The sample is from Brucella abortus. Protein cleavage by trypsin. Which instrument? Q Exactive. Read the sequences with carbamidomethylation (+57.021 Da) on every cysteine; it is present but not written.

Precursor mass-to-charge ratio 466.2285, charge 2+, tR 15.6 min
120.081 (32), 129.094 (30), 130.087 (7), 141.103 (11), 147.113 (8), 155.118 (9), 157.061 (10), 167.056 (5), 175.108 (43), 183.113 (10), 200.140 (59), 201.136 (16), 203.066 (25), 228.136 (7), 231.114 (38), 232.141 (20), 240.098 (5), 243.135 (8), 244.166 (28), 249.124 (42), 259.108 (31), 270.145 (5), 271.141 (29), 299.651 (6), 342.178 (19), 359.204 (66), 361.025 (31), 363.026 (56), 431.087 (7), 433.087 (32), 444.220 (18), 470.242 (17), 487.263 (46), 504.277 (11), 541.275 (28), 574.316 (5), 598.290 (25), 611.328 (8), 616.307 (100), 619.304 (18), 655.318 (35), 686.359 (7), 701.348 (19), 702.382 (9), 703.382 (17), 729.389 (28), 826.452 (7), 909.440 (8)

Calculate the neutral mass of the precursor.
It comes to 930.442 Da, via (m/z − 1.00728) × 2.

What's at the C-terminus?
Arginine (R).

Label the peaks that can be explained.
y3 +PSR 359.204, y4 +Q 487.263, y5 +E 616.307, y6 +I 729.389, b2 +SD 203.066, y3-NH3 342.178, y5-H2O 598.290, y5-H2O++ 299.651

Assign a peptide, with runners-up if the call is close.
1. SDIEQPSR (near certain, 99%)